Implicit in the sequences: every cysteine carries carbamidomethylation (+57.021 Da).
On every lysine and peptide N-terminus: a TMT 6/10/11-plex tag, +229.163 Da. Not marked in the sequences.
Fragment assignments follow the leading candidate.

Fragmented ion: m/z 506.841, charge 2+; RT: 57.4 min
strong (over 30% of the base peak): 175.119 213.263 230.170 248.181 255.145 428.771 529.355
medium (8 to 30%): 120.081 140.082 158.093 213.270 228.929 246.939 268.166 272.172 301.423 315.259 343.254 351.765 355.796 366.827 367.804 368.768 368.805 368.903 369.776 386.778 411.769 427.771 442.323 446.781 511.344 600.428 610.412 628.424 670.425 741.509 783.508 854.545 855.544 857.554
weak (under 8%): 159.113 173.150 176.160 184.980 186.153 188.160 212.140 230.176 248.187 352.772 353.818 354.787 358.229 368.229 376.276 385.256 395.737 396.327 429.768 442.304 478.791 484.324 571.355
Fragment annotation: 230.170 whole tag, 529.355 b3, 255.145 y2-NH3, 175.119 y1, 343.254 b1, 272.172 y2, 628.424 b4, 315.259 a1, 670.425 y6, 442.323 b2, 610.412 b4-H2O, 600.428 a4, 158.093 y1-NH3, 511.344 b3-H2O, 741.509 b5, 571.355 y5, 368.229 y3-NH3, 484.324 y4, 385.256 y3
Peptide call: IVSVLPR
Match probability: 0.99
Modified residues: only the fixed ones
Elemental formula: C44[13C]4H86N11[15N]O11
Theoretical neutral mass: 1011.6644 Da
Intensity explained: 42%
Cleavages seen: 6 of 6
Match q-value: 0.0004
From protein: Coiled-coil domain-containing protein 93 (Ccdc93, Q7TQK5)
Protein positions: 90-96
Protein's organism: Mus musculus
Order taken from the database: none

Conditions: The material is from Mus musculus. Sample details: run type: fraction series; material: hippocampus; time: 12 months of age; extract: RIPA-insoluble fraction (8 M urea, 2% SDS); tmt mix: wild type and N40K transgenic; fraction: 29. Proteins were proteolysed with trypsin. Spectra were recorded on Q Exactive HF using HCD fragmentation.